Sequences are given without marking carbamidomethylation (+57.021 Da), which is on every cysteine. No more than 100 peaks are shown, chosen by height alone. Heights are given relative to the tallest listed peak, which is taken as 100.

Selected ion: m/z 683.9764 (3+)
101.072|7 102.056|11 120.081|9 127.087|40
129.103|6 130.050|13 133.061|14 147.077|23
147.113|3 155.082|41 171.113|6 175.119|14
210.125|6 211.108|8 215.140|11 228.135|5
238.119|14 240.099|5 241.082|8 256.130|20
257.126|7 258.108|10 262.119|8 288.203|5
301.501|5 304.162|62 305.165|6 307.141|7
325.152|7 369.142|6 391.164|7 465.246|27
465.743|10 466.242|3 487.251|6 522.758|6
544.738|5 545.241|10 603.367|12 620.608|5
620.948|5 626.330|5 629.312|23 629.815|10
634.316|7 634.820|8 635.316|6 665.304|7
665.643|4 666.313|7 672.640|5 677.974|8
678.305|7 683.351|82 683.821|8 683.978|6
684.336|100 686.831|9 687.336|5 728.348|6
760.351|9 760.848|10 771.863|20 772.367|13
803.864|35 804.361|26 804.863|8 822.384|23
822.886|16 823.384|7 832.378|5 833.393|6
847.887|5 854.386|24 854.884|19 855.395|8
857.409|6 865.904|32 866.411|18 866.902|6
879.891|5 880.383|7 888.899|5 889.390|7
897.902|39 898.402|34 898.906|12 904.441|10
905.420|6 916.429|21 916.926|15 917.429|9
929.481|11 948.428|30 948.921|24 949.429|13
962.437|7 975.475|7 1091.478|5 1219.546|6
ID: GPTSTSM(+15.99)DNVDGTPVRDER, probability 99%
Molecular formula: C80H132N26O35S | Calculated mass: 2048.9069 Da | Explained intensity: 60% | Bond coverage: 11 of 18 | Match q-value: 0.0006 | Protein: Regulation of nuclear pre-mRNA domain-containing protein 2 (RPRD2, A0A8V1ADY4) | Protein positions: 717-735 | Protein's organism: Gallus gallus | Neutral mass: 2048.907 Da | Order not shown by the fragments: G1-P2, N9-V10, G12-D17
Annotated peaks: 175.119 y1 +R, 304.162 y2 +E, 929.481 y8, 465.246 y8++, 522.758 y9++ +D, 629.312 y11++ +NV, 686.831 y12++ +D, 760.351 y13++ +M(+15.99), 803.864 y14++ +S, 854.386 y15++ +T, 897.902 y16++ +S, 948.428 y17++ +T, 155.082 b2 +GP, 256.130 b3 +T, 728.348 y13-CH4SO++, 771.863 y14-CH4SO++, 822.384 y15-CH4SO++, 865.904 y16-CH4SO++, 888.899 y16-H2O++, 889.390 y16-NH3++, 916.429 y17-CH4SO++, 238.119 b3-H2O, 325.152 b4-H2O, 127.087 a2, 228.135 a3, 677.974 p-H2O+++, 683.978 p+++, 102.056 imm(E), 305.165 y2 M+1, 465.743 y8++ M+1, 466.242 y8++ M+2, 629.815 y11++ M+1, 678.305 p-H2O+++ M+1, 687.336 y12++ M+1, 760.848 y13++ M+1, 772.367 y14-CH4SO++ M+1, 804.361 y14++ M+1, 804.863 y14++ M+2, 822.886 y15-CH4SO++ M+1, 823.384 y15-CH4SO++ M+2, 854.884 y15++ M+1, 866.411 y16-CH4SO++ M+1, 898.402 y16++ M+1, 898.906 y16++ M+2, 916.926 y17-CH4SO++ M+1, 917.429 y17-CH4SO++ M+2, 948.921 y17++ M+1, 949.429 y17++ M+2

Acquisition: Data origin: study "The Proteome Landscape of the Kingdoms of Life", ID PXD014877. Experimental condition: organism: Gallus gallus; fraction: high-pH fraction 7. The protease used was trypsin. MS instrument: Q Exactive | fragmentation: HCD.